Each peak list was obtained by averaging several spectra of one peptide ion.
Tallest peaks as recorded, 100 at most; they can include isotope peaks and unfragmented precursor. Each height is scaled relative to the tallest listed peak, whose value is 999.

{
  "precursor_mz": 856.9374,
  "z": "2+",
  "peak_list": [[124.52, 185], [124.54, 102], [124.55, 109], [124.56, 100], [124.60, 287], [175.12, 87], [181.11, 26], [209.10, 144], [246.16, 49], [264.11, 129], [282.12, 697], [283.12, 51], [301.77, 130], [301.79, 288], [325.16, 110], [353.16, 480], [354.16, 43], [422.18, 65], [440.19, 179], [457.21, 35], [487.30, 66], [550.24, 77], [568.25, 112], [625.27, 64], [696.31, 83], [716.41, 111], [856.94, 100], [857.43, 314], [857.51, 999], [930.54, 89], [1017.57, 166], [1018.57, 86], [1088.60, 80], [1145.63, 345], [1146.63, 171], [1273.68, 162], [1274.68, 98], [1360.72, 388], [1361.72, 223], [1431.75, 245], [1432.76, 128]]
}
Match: SGHASQGASTITQQLAR, probability 0.99
Mods: none | Elemental formula: C69H117N25O26 | Calculated mass: 1711.8602 Da | Matched intensity: 66% | Backbone bonds with an ion: 11 of 16 | Taxon: Escherichia coli
Annotated peaks:
b3 282.12
b4 353.16
y13 1360.72
y11 1145.63
y14 1431.75
y13 iso1 1361.72
b5 440.19
y11 iso1 1146.63
y9 1017.57
y12 1273.68
int(HA) 209.10
b3-H2O 264.11
y14 iso1 1432.76
b6 568.25
y6 716.41
a4 325.16
parent 2+ 856.94
y12 iso1 1274.68
y8 930.54
y1 175.12
y9 iso1 1018.57
b8 696.31
y10 1088.60
b6-H2O 550.24
y4 487.30
b5-H2O 422.18
b7 625.27
b3 iso1 283.12
y2 246.16
b4 iso1 354.16
int(HA-CO) 181.11

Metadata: Sample origin: Escherichia coli. For these spectra the fragmentation method was HCD.